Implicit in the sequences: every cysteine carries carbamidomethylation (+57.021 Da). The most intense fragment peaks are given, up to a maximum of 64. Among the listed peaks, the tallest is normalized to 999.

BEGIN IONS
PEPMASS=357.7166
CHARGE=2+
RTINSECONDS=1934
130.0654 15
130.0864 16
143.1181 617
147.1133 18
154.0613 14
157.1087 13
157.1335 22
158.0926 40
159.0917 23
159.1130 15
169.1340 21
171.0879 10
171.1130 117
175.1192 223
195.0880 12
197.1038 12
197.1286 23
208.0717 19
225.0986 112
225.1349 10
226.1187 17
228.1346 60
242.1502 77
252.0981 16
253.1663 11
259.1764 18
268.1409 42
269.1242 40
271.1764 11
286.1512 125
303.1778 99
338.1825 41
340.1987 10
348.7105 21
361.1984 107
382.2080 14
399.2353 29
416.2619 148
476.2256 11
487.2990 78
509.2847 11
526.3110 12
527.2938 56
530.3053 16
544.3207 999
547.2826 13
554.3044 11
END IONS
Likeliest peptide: GLGAIQR, probability 0.99
Chemical formula: C30H55N11O9
Calculated mass: 713.4184 Da
Intensity explained: 78%
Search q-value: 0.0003
Source protein: Universal stress protein A-like protein (KK1_041709, A0A151R3P1)
Residues: 129-135
Measured neutral mass: 713.419 Da
Peak assignments:
y1	175.1192
y2	303.1778
y3	416.2619
y4	487.2990
y5	544.3207
b2	171.1130
b3	228.1346
y1-H2O	157.1087
y1-NH3	158.0926
y2-NH3	286.1512
y3-NH3	399.2353
y5-NH3	527.2938
a2	143.1181
precursor-H2O(2+)	348.7105
int(IQ)	242.1502

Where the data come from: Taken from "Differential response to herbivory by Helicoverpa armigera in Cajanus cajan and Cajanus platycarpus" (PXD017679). The sample material stems from Cajanus cajan. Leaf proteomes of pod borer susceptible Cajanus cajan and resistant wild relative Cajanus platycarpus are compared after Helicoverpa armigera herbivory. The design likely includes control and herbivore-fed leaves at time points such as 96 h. Leaf protein extraction, FASP digestion with trypsin, C18 stage-tip cleanup, LC-MS/MS on Q Exactive HF. Recorded for this sample: material: leaf. The protein sample was treated with trypsin for digestion. Acquisition instrument: Q Exactive HF.